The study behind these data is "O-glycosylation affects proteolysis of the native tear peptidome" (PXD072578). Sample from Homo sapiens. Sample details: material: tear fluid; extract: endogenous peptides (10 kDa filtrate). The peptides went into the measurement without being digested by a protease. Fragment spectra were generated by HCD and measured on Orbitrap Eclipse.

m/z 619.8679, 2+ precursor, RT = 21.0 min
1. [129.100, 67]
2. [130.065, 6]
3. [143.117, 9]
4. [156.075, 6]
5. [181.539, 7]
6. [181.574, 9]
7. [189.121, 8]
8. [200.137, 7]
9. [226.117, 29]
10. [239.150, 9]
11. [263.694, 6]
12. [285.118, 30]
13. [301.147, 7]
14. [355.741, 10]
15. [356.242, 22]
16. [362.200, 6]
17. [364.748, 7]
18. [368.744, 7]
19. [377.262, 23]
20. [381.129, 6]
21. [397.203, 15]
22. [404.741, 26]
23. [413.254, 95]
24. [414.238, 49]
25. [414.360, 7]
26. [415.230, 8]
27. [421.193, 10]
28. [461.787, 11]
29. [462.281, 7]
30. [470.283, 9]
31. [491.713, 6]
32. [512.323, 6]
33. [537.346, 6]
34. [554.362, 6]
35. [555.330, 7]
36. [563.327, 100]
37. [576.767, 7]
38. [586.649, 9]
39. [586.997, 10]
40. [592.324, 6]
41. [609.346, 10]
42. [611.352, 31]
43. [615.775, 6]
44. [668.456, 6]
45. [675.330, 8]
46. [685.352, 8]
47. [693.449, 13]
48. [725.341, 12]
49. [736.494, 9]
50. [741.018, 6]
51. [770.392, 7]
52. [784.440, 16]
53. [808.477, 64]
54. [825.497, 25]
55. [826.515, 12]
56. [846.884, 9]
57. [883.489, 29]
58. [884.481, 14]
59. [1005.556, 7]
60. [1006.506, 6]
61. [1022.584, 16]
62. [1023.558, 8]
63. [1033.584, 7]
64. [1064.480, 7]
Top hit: no peptide assigned